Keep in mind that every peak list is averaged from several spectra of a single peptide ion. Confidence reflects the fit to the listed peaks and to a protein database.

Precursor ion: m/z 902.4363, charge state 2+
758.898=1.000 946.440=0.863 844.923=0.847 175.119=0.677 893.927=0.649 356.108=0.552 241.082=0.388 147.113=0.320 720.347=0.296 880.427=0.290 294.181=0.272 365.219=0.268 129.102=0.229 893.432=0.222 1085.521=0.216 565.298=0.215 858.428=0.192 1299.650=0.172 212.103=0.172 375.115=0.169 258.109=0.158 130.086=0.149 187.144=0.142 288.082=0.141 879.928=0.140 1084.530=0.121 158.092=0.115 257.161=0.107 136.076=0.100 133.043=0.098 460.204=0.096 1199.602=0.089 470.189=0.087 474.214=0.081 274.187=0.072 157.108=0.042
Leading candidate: N(deam)GDSLTLRPEGTAGC(cam)VR
Confidence in the match: 90%
Mods: deamidation on N1 and carbamidomethylation on C15 | Calculated mass: 1802.8581 Da | Cleavages seen: 7 of 16 | Protein match: Histidine--tRNA ligase (hisS, P60906) | Position in protein: 74-90
Peak labels:
| m/z | ion |
|---|---|
| 175.119 | y_1 |
| 274.187 | y_2 |
| 720.347 | y_7 |
| 946.440 | y_9 |
| 758.898 | y_14^2 |
| 844.923 | y_16^2 |
| 288.082 | b_3 |
| 375.115 | b_4 |
| 858.428 | b_8 |
| 1084.530 | b_10 |
| 157.108 | y_1-H2O |
| 158.092 | y_1-NH3 |
| 257.161 | y_2-NH3 |
| 474.214 | y_4-NH3 |
| 1085.521 | y_10-NH3 |
| 1299.650 | y_12-NH3 |
| 470.189 | b_5-H2O |
| 893.432 | precursor-H2O^2 |
| 893.927 | precursor-NH3^2 |
| 133.043 | Imm-C(cam) |

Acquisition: Sample organism: Escherichia coli. Fragmentation by HCD.